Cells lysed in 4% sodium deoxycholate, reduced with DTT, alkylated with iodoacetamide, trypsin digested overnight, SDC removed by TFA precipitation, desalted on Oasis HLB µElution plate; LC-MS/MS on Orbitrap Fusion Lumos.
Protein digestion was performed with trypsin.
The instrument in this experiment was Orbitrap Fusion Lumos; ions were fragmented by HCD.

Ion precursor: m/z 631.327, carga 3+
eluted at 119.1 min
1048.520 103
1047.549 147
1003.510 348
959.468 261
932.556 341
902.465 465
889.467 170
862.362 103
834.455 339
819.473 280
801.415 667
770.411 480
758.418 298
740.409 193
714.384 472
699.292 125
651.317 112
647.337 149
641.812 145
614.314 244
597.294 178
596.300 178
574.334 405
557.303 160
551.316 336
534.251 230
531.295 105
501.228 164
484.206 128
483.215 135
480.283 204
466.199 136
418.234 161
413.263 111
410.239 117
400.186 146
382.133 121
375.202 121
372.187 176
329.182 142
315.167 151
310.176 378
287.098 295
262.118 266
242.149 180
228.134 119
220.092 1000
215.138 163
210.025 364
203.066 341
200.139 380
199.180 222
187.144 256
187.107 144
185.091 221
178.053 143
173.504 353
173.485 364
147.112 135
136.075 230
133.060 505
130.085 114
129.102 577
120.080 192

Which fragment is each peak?
147.112: y1, 310.176: y2, 480.283: y4, 551.316: y5, 714.384: y6, 801.415: y7, 902.465: y8, 1003.510: y9, 200.139: b2, 574.334: b5, 758.418: b7, 889.467: b8, 129.102: y1-18, 130.085: y1-17, 651.317: y12-17^2+, 557.303: b5-17, 740.409: b7-18, 242.149: internal-AGI, 375.202: internal-FNI, 120.080: Imm-F, 136.075: Imm-Y

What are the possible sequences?
1) AKFNIPSMTTSYAGIYK (prob. 99%)

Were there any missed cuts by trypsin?
1; cleavage was missed after K2.

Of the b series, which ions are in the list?
b2, b5, b7 and b8.